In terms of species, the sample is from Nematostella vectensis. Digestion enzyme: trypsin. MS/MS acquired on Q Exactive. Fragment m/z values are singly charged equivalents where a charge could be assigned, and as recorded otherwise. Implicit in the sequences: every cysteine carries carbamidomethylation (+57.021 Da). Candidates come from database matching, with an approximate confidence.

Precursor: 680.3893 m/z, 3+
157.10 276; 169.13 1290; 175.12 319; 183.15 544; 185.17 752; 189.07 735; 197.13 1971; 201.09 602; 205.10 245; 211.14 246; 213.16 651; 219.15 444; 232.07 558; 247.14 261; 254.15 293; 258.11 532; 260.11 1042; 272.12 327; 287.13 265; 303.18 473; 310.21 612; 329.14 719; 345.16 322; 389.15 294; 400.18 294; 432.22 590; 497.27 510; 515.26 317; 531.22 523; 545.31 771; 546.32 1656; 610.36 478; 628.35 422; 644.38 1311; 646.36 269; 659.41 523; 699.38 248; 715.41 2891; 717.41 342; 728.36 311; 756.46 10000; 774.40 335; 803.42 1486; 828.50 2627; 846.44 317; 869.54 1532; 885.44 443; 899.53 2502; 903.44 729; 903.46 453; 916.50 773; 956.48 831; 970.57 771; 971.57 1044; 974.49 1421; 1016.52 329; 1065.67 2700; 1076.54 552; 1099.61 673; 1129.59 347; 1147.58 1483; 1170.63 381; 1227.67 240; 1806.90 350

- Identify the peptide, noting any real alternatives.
  FVQGTIAEGAPVIPISAQLK - very high, 99%

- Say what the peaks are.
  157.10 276 none; 169.13 1290 internal PV-CO; 175.12 319 none; 183.15 544 internal IP-CO; 185.17 752 internal VI-CO; 189.07 735 none; 197.13 1971 internal PV; 201.09 602 internal AE; 205.10 245 none; 211.14 246 internal IP; 213.16 651 internal VI; 219.15 444 a2; 232.07 558 none; 247.14 261 b2; 254.15 293 none; 258.11 532 internal AEG; 260.11 1042 none; 272.12 327 none; 287.13 265 internal QGT; 303.18 473 none; 310.21 612 internal PVI; 329.14 719 internal AEGA; 345.16 322 none; 389.15 294 none; 400.18 294 none; 432.22 590 b4; 497.27 510 internal PISAQ; 515.26 317 b5-H2O; 531.22 523 none; 545.31 771 none; 546.32 1656 y5; 610.36 478 internal PISAQL; 628.35 422 b6-H2O; 644.38 1311 none; 646.36 269 b6; 659.41 523 y6; 699.38 248 b7-H2O; 715.41 2891 none; 717.41 342 none; 728.36 311 none; 756.46 10000 y7; 774.40 335 none; 803.42 1486 none; 828.50 2627 none; 846.44 317 b8; 869.54 1532 y8; 885.44 443 b9-H2O; 899.53 2502 none; 903.44 729 none; 903.46 453 b9; 916.50 773 none; 956.48 831 b10-H2O; 970.57 771 none; 971.57 1044 none; 974.49 1421 b10; 1016.52 329 none; 1065.67 2700 y10; 1076.54 552 none; 1099.61 673 none; 1129.59 347 none; 1147.58 1483 none; 1170.63 381 b12; 1227.67 240 none; 1806.90 350 none

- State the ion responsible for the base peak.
  m/z 756.46, ion y7, the last 7 residues (PISAQLK), charge 1+.

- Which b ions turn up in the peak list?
  b2, b4, b6, b8, b9, b10 and b12.

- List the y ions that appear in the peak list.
  y5, y6, y7, y8 and y10.

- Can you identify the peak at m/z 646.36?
  That's b6 at m/z 646.36, in other words the first 6 residues (FVQGTI), charge 1+.